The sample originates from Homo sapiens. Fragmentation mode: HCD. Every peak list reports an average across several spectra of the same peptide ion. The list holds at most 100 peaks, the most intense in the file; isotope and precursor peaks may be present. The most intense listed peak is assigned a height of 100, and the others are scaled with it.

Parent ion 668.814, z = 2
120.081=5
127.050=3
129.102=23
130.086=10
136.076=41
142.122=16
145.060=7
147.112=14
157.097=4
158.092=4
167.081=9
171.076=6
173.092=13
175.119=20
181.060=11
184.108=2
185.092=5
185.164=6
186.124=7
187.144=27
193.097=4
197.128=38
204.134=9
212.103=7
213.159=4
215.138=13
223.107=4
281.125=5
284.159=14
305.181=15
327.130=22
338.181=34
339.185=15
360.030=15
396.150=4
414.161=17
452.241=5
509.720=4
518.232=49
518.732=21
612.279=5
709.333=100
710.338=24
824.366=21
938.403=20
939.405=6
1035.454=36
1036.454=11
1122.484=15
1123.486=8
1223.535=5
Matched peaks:
- y1, 147.112
- y2, 204.134
- y3, 305.181
- y5, 612.279
- y6, 709.333
- y7, 824.366
- y8, 938.403
- y9, 1035.454
- y9++, 518.232
- y10, 1122.484
- y11, 1223.535
- b2, 215.138
- y1-H2O, 129.102
- y1-NH3, 130.086
- y2-H2O, 186.124
- y9-NH3++, 509.720
- b2-H2O, 197.128
- b3-H2O, 284.159
- a2, 187.144
- internal SP-CO, 157.097
- internal SP-H2O, 167.081
- internal PN-CO, 184.108
- internal SP, 185.092
- internal PN, 212.103
- internal PND, 327.130
- internal SPND, 414.161
- imm F, 120.081
- y9++ 13C, 518.732
- y6 13C, 710.338
- y8 13C, 939.405
- y9 13C, 1036.454
- y10 13C, 1123.486
Match: ITSPNDPC(cam)FTGK
Conf.: confident
Modified residues: carbamidomethylation on C8; Chemical formula: C57H89N15O20S; Theoretical neutral mass: 1335.6129 Da; Cleavages seen: 10 of 11; Residues whose order the peaks leave open: C8-F9